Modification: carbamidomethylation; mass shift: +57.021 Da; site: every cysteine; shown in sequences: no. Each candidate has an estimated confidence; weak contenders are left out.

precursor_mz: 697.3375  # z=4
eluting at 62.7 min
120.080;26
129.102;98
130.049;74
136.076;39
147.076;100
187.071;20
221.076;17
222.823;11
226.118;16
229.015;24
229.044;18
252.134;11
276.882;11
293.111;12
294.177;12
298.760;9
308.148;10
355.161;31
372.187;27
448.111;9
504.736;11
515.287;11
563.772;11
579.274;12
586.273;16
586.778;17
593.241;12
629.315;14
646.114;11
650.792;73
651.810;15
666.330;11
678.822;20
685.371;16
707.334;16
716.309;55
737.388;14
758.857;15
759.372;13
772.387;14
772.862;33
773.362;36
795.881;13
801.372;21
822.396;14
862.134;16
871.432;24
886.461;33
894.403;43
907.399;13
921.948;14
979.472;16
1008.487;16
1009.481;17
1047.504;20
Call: KRTGYESGEYEMLGEGLGVKETPQQ
Certainty: good, 90%
Molecular formula: C119H188N32O43S; Monoisotopic mass: 2785.3229 Da; Error: -0.7 ppm; Intensity explained: 54%; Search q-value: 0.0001; Source protein: Dynactin subunit 2 (DCTN2, Q13561)
Peaks accounted for: 147.076 -> y1; 130.049 -> y1-NH3; 650.792 -> b11^2; 716.309 -> b12^2; 894.403 -> b16^2; 136.076 -> imm(Y); 773.362 -> b13^2 13C; 772.862 -> b13^2; 886.461 -> y8; 355.161 -> y3-NH3; 372.187 -> y3; 801.372 -> b14^2; 187.071 -> GE internal; 586.778 -> b10^2 13C; 1008.487 -> b9; 586.273 -> b10^2; 226.118 -> PQ internal; 822.396 -> b7; 293.111 -> YE internal; 504.736 -> b9^2

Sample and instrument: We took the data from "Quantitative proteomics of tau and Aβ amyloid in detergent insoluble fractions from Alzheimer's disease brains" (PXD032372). The sample derives from Homo sapiens. Experimental condition: material: frontal cortex; clinical group: Alzheimer's disease. Protease used: Lys-N. Spectra were acquired by HCD fragmentation; the instrument was Orbitrap Eclipse.